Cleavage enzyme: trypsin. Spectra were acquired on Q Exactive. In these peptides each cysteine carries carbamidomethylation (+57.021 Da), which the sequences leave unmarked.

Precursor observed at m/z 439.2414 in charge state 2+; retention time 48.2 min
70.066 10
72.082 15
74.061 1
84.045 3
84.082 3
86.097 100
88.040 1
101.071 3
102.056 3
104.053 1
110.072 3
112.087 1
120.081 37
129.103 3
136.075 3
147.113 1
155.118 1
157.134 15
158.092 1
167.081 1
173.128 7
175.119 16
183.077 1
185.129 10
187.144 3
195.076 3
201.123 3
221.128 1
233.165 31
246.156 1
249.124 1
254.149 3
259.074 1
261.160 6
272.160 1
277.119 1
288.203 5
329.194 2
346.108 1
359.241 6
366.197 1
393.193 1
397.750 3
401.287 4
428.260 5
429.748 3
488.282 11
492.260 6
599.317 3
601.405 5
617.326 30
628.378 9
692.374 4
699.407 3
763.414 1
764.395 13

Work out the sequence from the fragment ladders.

The neutral mass calculated from the precursor m/z 439.2414 and charge 2+ is 876.468 Da.

y-ion ladder, read starting at the C-terminus, from H2O plus a proton (19.018):
y1 175.119: +156.101 = R
y2 288.203: +113.084 = L/I
y3 359.241: +71.038 = A
y4 488.282: +129.041 = E
y5 617.326: +129.044 = E
y6 764.395: +147.069 = F
From the end of the y ladder to the whole peptide (MH+): 113.08 = L/I

The matched peptide reads LFEEALR and has a calculated mass of 876.471 Da. The mass differences alone cannot distinguish L from I.

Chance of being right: 99%
What each peak is: 84.045 [immonium E-H2O], 86.097 [immonium L/I], 102.056 [immonium E], 112.087 [immonium R-NH3], 120.081 [immonium F], 157.134 [AL-CO internal], 158.092 [y1-NH3], 175.119 [y1], 185.129 [AL internal], 233.165 [a2], 249.124 [FE-CO internal], 261.160 [b2], 277.119 [FE internal], 288.203 [y2], 359.241 [y3], 488.282 [y4], 599.317 [y5-H2O], 617.326 [y5], 764.395 [y6]